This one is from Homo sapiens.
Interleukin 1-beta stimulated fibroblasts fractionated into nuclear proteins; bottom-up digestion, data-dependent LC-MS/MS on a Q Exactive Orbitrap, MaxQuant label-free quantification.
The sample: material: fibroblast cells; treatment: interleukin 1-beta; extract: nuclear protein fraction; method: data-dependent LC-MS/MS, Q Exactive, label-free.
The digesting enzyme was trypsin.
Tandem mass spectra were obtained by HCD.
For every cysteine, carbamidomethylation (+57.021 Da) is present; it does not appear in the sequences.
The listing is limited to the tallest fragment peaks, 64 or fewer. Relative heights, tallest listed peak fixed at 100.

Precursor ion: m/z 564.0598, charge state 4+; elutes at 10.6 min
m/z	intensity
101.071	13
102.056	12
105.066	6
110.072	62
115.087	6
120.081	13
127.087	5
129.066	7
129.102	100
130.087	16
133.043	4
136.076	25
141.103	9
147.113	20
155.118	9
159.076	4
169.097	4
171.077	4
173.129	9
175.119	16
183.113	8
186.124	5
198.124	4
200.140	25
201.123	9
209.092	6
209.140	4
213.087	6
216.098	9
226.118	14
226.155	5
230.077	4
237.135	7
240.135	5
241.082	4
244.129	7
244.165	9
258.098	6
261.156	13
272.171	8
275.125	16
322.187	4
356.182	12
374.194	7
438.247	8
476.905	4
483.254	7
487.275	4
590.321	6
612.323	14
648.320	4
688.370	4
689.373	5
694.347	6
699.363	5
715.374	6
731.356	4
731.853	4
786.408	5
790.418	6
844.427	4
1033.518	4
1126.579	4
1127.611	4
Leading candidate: HHVLKNDVLAHQATVETVNK
Estimated probability: 0.99
PTMs: none
Backbone bonds with an ion: 10 of 19
From protein: Microtubule-actin cross-linking factor 1, isoforms 6/7 (MACF1, O94854)
Organism: Homo sapiens
Neutral mass: 2252.210 Da
Residues the ladder does not order: K5-D7, V8-A10, H11-A13, E16-V18
Assigned peaks: 147.113 = y1, 261.156 = y2, 590.321 = y5, 689.373 = y6, 790.418 = y7, 1126.579 = y10, 275.125 = b2, 374.194 = b3, 487.275 = b4, 844.427 = b7, 1127.611 = b10, 129.102 = y1-H2O, 130.087 = y1-NH3, 244.129 = y2-NH3, 356.182 = b3-H2O, 688.370 = b12-NH3++, 322.187 = int LAH, 101.071 = imm(Q), 102.056 = imm(E), 110.072 = imm(H)